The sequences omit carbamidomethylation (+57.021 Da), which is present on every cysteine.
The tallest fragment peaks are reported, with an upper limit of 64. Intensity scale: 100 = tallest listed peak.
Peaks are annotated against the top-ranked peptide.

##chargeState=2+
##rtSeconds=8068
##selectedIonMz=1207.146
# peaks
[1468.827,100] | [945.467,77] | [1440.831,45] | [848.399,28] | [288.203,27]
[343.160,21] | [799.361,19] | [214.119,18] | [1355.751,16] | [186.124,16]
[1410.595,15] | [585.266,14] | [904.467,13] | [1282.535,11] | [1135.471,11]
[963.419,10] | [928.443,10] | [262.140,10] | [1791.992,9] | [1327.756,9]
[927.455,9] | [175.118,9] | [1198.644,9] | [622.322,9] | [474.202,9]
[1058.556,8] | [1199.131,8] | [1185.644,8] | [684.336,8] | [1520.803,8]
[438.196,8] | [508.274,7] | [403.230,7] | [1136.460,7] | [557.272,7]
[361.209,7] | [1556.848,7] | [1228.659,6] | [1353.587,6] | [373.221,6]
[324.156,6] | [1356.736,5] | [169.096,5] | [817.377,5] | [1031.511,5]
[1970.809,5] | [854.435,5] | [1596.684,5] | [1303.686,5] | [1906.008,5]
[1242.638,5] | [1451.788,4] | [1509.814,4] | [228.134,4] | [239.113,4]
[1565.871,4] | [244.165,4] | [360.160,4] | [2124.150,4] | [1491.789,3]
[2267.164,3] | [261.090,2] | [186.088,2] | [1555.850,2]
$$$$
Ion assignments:
ion	m/z
y(2)+ +DK	262.140
y(3)+ +V	361.209
y(4)+ +F	508.274
y(5)+ +N	622.322
y(7)+ +PE	848.399
y(8)+ +P	945.467
y(9)+ +L	1058.556
y(11)+ +GI	1228.659
y(14)+ +PAL	1509.814
b(2)+ +NA	186.088
b(8)+	904.467
b(11)+ +PAL	1185.644
b(12)+ +G	1242.638
b(13)+ +I	1355.751
b(14)+ +L	1468.827
b(15)+ +P	1565.871
b(17)+ +PE	1791.992
b(18)+ +N	1906.008
b(21)+ +FVD	2267.164
y(8)-H2O+	927.455
y(8)-NH3+	928.443
y(19)-NH3+	2124.150
b(14)-NH3+	1451.788
a(13)+	1327.756
a(14)+	1440.831
precursor-NH3++	1198.644
int. PA	169.096
int. IN	228.134
int. PPE	324.156
int. PPEN	438.196
int. PPENF	585.266
int. PPENFV	684.336
Interpretation: NASTFINRPALGILPPENFVDK
Estimated confidence: secure, 99%
Calculated monoisotopic mass: 2412.2801 Da; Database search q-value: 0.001; From protein: 4-aminobutyrate aminotransferase, mitochondrial (Abat, P61922); Location: 121-142; Observed mass: 2412.277 Da; Peptide ends: one end was not made by the enzyme

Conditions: Source species: Mus musculus. Recorded for this sample: genotype: wild type. Digestion was done with trypsin. Measured on Q Exactive Plus (HCD).